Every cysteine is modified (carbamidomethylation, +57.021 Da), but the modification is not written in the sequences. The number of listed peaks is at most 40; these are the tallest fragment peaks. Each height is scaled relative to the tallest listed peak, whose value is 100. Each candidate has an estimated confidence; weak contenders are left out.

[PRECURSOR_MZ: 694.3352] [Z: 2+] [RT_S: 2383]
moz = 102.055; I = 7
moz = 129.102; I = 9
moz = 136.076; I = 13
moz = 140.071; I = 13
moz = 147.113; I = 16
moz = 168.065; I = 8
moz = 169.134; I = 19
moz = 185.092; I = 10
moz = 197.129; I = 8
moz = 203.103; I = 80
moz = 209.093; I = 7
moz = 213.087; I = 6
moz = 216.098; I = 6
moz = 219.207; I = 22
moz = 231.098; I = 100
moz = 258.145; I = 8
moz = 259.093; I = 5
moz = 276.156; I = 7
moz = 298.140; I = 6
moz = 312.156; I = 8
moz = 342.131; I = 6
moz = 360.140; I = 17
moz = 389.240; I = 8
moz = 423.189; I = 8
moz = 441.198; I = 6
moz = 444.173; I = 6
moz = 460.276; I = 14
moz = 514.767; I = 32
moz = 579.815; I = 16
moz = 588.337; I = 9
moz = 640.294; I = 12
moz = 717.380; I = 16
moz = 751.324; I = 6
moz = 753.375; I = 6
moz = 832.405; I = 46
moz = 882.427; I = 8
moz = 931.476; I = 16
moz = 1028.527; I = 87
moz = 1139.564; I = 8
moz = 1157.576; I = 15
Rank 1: TEEPVDEQALEK
Probability correct: 99%
Modifications: none; Elemental formula: C58H94N14O25; Precursor error: +3.2 ppm; Share of listed intensity explained: 82%; Bond coverage: 10 of 11; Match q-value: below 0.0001; From protein: Ryanodine receptor (RyR, Q24498); Species: Drosophila melanogaster; Observed mass: 1386.656 Da
Peaks accounted for: 102.055 is Imm-E, 129.102 is y1-H2O+, 147.113 is y1+, 169.134 is int PV-CO, 197.129 is int PV, 203.103 is a2+, 213.087 is b2-H2O+, 231.098 is b2+, 258.145 is y2-H2O+, 259.093 is int EE, 276.156 is y2+, 312.156 is int PVD, 342.131 is b3-H2O+, 360.140 is b3+, 389.240 is y3+, 441.198 is int EPVD, 444.173 is int DEQA, 460.276 is y4+, 514.767 is y9++, 588.337 is y5+, 640.294 is int PVDEQA, 717.380 is y6+, 832.405 is y7+, 931.476 is y8+, 1028.527 is y9+, 1139.564 is y10-H2O+, 1157.576 is y10+

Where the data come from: In terms of species, the sample is from Drosophila melanogaster. Conditions of this sample: material: flight muscle. Protease used: trypsin. Setup: Q Exactive HF, HCD.